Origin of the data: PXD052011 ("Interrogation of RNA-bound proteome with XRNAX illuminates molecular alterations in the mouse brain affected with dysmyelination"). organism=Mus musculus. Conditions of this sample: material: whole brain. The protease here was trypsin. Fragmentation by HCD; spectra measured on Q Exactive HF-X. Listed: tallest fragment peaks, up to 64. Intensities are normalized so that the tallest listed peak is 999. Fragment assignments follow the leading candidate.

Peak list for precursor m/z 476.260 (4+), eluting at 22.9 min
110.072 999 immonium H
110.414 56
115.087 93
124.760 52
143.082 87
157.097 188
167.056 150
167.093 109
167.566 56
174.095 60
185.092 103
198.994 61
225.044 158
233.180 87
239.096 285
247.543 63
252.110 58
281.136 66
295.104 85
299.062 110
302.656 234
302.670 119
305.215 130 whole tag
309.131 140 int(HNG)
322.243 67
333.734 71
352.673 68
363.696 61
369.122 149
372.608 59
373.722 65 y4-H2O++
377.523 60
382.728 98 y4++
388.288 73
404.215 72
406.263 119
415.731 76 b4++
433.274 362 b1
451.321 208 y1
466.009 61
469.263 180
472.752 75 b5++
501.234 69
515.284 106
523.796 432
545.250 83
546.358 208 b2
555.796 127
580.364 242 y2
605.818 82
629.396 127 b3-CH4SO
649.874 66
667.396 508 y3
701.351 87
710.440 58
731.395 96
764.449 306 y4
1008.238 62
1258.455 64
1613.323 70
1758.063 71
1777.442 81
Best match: (tmtpro)-QLM(ox)HNGHPSEK(tmtpro)
Assignment confidence: 99%
Mods: a TMTpro tag on the N-terminus, oxidation on M3 and a TMTpro tag on K11
Calculated monoisotopic mass: 1901.0075 Da
Cleavages seen: 8 of 10
Protein: Spectrin beta chain, non-erythrocytic 1 (Sptbn1, Q62261)
Residues: 914-924
Residues the ladder does not order: M3-H4, G6-H7